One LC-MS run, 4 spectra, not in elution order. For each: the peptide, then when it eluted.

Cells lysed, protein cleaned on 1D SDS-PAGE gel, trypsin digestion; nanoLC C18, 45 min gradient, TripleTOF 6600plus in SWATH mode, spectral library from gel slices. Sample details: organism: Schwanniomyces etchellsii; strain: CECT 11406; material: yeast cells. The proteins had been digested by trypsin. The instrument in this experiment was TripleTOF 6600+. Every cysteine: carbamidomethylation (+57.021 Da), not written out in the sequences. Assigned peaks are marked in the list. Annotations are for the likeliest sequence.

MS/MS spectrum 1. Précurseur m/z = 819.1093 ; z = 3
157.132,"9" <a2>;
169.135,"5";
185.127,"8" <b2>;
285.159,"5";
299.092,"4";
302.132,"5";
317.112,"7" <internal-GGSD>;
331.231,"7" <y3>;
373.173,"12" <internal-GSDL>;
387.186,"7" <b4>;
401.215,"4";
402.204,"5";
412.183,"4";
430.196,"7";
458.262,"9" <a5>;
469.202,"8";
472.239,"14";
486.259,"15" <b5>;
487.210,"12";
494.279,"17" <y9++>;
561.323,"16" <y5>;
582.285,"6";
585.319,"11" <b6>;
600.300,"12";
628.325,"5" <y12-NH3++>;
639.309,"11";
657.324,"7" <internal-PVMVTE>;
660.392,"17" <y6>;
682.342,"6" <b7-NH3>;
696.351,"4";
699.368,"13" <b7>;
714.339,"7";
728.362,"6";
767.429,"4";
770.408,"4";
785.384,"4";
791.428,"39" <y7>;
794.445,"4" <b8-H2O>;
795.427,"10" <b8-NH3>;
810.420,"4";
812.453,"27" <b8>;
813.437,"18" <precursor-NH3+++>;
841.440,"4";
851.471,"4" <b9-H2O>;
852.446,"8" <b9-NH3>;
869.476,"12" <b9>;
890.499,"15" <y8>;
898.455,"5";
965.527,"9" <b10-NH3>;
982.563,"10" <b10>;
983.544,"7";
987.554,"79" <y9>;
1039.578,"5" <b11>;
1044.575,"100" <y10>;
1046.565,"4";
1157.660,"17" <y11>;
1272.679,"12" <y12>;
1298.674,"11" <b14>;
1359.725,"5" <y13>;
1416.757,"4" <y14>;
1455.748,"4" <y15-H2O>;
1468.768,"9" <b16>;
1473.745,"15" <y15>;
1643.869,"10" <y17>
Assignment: AISDVVNIGIGGSDLGPVMVTEALK [firm, 99%]
Eluted at 37.8 min

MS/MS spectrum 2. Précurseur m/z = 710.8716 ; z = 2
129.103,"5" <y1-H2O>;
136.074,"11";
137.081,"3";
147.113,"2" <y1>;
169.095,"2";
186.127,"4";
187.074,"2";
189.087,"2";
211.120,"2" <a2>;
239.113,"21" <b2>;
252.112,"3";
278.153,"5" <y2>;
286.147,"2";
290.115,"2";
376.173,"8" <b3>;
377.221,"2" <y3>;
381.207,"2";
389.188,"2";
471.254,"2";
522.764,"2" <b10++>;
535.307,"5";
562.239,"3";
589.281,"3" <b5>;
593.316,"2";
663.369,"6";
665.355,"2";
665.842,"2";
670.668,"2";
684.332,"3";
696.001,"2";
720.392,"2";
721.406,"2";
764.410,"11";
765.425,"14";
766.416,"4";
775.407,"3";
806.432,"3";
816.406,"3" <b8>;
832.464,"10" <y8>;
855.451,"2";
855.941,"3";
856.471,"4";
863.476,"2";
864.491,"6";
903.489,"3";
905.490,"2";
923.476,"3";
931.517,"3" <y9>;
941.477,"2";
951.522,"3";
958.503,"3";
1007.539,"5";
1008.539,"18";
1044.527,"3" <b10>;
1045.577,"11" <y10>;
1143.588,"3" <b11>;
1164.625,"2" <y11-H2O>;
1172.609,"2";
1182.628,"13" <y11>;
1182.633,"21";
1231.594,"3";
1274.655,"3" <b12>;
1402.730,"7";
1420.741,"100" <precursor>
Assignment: THHNVGGLLDVMK [firm, 99%]
Eluted at 16.8 min

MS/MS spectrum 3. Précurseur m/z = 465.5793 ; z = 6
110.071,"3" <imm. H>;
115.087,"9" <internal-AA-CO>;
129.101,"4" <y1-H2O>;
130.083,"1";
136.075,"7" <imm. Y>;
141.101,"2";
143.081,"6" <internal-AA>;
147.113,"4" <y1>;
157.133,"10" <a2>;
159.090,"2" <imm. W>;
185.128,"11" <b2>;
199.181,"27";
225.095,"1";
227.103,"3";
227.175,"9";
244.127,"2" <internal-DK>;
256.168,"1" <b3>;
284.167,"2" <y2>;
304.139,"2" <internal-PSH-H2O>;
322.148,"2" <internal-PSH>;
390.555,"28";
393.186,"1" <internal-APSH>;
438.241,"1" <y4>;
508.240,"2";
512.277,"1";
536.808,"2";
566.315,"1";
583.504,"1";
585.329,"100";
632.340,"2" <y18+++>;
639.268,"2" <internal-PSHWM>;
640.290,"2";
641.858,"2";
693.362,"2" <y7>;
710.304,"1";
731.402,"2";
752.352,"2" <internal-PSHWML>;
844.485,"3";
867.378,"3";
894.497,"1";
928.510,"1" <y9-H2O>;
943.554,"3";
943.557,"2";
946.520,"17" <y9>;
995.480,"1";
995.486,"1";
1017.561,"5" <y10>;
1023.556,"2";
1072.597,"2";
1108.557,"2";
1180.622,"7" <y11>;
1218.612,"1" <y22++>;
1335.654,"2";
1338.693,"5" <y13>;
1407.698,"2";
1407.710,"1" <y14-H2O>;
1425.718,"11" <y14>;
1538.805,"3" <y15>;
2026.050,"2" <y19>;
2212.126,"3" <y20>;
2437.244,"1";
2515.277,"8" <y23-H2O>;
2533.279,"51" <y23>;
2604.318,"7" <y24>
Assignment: LAAPSHWMLDKLSGTYAPRPSAGPHK [firm, 99%]
Looks chimeric with: LIPEVIGREIEK [z=3] - 227.175: b2 | 731.402: y6 | 844.485: y7 | 943.554: y8 | 1072.597: y9
Eluted at 21.1 min

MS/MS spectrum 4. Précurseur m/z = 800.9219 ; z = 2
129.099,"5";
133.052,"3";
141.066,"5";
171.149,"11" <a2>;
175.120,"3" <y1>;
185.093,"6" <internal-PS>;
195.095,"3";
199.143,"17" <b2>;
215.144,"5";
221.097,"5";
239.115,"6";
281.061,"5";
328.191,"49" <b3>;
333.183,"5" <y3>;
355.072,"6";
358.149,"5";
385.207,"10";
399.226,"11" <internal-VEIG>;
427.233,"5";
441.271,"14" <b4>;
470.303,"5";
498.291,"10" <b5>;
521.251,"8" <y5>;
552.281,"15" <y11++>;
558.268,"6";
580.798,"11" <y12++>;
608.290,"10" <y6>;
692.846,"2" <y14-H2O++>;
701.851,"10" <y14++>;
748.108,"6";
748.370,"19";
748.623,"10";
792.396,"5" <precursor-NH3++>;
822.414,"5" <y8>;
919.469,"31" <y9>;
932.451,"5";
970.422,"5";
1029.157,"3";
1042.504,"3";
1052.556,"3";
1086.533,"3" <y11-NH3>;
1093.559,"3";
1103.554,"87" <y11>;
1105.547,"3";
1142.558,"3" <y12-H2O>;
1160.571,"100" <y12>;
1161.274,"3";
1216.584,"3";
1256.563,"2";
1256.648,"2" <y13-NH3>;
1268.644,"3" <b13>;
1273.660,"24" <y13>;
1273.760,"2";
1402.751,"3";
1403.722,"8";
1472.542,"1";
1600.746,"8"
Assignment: VVEIGPSPTLSGMASR [firm, 99%]
Eluted at 21.5 min